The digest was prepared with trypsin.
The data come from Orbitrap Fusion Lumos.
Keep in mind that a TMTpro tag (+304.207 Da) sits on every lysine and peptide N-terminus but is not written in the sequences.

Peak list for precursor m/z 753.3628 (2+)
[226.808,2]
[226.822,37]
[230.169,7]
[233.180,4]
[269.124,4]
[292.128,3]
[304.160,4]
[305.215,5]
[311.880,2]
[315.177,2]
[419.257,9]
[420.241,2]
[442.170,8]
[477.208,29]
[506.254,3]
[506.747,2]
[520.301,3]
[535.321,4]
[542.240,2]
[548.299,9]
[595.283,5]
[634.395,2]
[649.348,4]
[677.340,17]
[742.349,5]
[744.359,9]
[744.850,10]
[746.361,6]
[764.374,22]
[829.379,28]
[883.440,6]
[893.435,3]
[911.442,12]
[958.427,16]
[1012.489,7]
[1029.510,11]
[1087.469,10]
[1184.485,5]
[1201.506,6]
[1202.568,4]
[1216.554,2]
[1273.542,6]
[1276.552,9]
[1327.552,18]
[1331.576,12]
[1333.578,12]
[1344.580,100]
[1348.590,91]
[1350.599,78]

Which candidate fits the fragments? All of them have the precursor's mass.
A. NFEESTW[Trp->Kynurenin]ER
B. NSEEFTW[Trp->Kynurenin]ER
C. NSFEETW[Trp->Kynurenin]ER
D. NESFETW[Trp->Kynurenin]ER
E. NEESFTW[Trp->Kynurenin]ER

Candidate E: NEESFTW[Trp->Kynurenin]ER.

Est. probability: 90%
Labelled peaks: y(3)-17 (477.208), y(6) (829.379), b(4) (764.374), b(3) (677.340), y(7) (958.427), b(5) (911.442), precursor-17^2 (744.850), y(8) (1087.469), b(2) (548.299), b(1) (419.257), precursor-18^2 (744.359), b(6) (1012.489), b(4)-18 (746.361), y(5) (742.349), y(4) (595.283), intact tag (305.215), a(3) (649.348), y(2) (304.160), b(7) (1202.568), a(2) (520.301), b(5)-18 (893.435)